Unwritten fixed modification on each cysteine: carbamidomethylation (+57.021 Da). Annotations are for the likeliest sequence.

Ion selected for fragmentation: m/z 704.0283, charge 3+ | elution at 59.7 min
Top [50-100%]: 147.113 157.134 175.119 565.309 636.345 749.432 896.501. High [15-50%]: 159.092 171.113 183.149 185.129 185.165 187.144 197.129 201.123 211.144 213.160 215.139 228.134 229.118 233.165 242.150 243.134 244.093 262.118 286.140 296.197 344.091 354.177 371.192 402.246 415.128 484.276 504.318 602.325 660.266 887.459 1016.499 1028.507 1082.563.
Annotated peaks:
- y1, 175.119
- y3, 402.246
- y4, 565.309
- y5, 636.345
- y6, 749.432
- y7, 896.501
- y9, 1082.563
- b2, 242.150
- b3, 371.192
- b4, 484.276
- b9, 1028.507
- int(PTS), 286.140
- int(PTSMQD), 660.266
Proposed sequence: QLEIPTSMQDAFLAYVQR
Conf.: firm, 99%
Not ruled out: none close
Modifications: none
Formula: C94H148N24O29S
Calculated mass: 2109.0565 Da
Precursor error: +3.1 ppm
Bond coverage: 10 of 17
Protein match: Phosphate transport regulator (VSAL_I2681, B6EM02)
Location: 110-127
Organism: Aliivibrio salmonicida
Precursor neutral mass: 2109.063 Da

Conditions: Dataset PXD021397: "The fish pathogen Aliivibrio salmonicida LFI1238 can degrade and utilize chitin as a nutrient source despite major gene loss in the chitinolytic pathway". The sample is from Aliivibrio salmonicida LFI1238. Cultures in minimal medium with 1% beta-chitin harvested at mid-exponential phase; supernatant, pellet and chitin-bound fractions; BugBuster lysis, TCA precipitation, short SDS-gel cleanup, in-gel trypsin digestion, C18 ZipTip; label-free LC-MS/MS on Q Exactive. Sample details: strain: LFI1238; medium: minimal medium with 1% beta-chitin as sole carbon source; time: mid-exponential phase. Enzyme: trypsin. Instrument: Q Exactive; fragmentation: HCD.